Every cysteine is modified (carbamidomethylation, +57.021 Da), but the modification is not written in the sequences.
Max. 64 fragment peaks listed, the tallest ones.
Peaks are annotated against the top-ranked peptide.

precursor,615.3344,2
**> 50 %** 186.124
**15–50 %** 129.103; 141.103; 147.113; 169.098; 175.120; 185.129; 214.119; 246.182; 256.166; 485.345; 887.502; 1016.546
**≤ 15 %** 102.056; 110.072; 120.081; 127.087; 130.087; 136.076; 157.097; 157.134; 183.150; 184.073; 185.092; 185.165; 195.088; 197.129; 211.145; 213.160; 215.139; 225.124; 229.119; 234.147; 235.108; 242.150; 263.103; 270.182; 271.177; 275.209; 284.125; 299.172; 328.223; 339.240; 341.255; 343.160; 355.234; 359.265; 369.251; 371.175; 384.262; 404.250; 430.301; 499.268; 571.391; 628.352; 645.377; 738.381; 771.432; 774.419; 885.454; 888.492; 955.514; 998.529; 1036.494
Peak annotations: 147.11 y1; 275.21 y2; 485.35 y4; 645.38 y5; 774.42 y6; 887.50 y7; 1016.55 y8; 214.12 b2; 343.16 b3; 129.10 y1-H2O; 130.09 y1-NH3; 628.35 y5-NH3; 998.53 y8-H2O; 186.12 a2; 339.24 internal PIK; 371.18 internal CPI; 499.27 internal CPIK; 102.06 imm E
Leading candidate: NVELECPIKK
Chance of being right: 99%
Mods: only the fixed ones | From protein: Phosphatidylglycerol/phosphatidylinositol transfer protein (npc-2, Q7RZ85) | Protein positions: 114-123 | Observed mass: 1228.654 Da | Order not shown by the fragments: N1-V2, P7-I8

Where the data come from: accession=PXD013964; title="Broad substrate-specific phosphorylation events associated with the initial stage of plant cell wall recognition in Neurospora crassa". The material is from Neurospora crassa. Recorded for this sample: strain: FGSC 2489; genotype: wild type; medium: Vogel's salts, pre-grown on 2% sucrose; treatment: cellobiose; dose: 0.5%; time: 2 minute. The digesting enzyme was trypsin. MS/MS acquired on Q Exactive.